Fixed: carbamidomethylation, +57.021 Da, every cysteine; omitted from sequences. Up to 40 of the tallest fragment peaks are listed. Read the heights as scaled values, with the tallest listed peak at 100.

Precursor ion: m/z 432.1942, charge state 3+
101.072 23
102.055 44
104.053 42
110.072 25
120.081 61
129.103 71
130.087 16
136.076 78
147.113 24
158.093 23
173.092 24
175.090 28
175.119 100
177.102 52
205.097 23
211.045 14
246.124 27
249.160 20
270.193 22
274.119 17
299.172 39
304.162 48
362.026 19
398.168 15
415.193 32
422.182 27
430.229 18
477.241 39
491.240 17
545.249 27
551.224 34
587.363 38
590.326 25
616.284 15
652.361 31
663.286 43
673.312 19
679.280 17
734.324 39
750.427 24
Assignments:
175.119	y1 +R
422.182	y3 +SC
551.224	y4 +E
679.280	y6 +GA
545.249	b4
616.284	b5 +A
673.312	b6 +G
158.093	y1-17
102.055	Imm-E
Interpretation: CRDLAGAESCR (prob. 0.99)
Formula: C48H83N19O19S2
Calculated mass: 1293.5554 Da
Precursor error: +4.1 ppm
Share of listed intensity explained: 24%
Cleavages seen: 6 of 10
Neutral mass: 1293.561 Da
Stretches of unproven order: C1-L4, S9-C10

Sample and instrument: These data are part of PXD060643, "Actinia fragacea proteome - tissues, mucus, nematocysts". The sample was taken from Actinia fragacea. Recorded for this sample: extract: SDT buffer protein extract, trypsin digest. Digested with trypsin. Recorded with HCD fragmentation (instrument: Q Exactive HF).